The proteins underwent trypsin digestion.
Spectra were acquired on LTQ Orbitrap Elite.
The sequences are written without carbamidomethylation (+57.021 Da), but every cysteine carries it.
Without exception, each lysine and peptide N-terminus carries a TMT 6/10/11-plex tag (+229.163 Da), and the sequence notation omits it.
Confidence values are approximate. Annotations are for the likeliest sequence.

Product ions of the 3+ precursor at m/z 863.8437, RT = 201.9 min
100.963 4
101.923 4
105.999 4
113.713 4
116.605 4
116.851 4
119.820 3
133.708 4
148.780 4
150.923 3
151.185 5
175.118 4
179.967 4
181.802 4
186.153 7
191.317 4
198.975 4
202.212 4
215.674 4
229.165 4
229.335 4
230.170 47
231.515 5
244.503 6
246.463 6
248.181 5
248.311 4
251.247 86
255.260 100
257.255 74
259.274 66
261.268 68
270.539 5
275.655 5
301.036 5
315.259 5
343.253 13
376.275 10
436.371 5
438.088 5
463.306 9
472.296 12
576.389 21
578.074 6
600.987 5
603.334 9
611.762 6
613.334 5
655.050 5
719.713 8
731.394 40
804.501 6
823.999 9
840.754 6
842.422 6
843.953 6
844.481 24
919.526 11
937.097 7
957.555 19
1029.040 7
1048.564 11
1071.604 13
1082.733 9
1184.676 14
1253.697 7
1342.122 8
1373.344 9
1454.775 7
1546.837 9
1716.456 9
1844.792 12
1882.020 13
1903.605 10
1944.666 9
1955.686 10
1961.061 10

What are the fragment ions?
mz,ion
376.275,y1
463.306,y2
576.389,y3
804.501,y5
919.526,y6
1048.564,y7
343.253,b1
472.296,b2
603.334,b3
731.394,b4
844.481,b5
957.555,b6
1071.604,b7
1184.676,b8
315.259,a1
230.170,intact tag

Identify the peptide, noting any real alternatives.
{"LEMQIINLKEDLDLSK": "99%"}

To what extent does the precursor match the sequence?
The calculated m/z comes out at 863.8429, for an error of +1.0 ppm.

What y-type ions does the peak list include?
y1, y2, y3, y5, y6 and y7.

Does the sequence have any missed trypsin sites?
Yes; the enzyme missed 1, after K9.